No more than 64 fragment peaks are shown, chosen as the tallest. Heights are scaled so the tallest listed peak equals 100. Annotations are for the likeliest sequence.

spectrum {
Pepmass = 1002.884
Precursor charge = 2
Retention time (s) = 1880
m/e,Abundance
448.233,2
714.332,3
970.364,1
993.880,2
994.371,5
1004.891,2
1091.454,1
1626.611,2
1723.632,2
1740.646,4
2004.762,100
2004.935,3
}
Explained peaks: y3 448.233, y5 714.332, precursor-H2O++ 993.880, precursor-NH3++ 994.371, y8 1091.454, y12 1626.611, y13-NH3 1723.632, y13 1740.646, precursor 2004.762
Suggested sequence: TYNSC[+57.0215]C[+57.0215]QDFDEHC[+57.0215]LR
Probability correct: 0.90
Could also be: nothing close
Mods: carbamidomethylation on C5, carbamidomethylation on C6 and carbamidomethylation on C13
Elemental formula: C80H117N25O30S3
Matched intensity: 95%
Backbone bonds with an ion: 5 of 14
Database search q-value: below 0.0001
Precursor neutral mass: 2003.753 Da
Order taken from the database: T1-Y2, S4-Q7, D8-D10, E11-H12, C13-R15

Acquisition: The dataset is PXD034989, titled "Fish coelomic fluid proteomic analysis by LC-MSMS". Proteolytic enzyme: trypsin. Spectra were acquired on timsTOF Pro.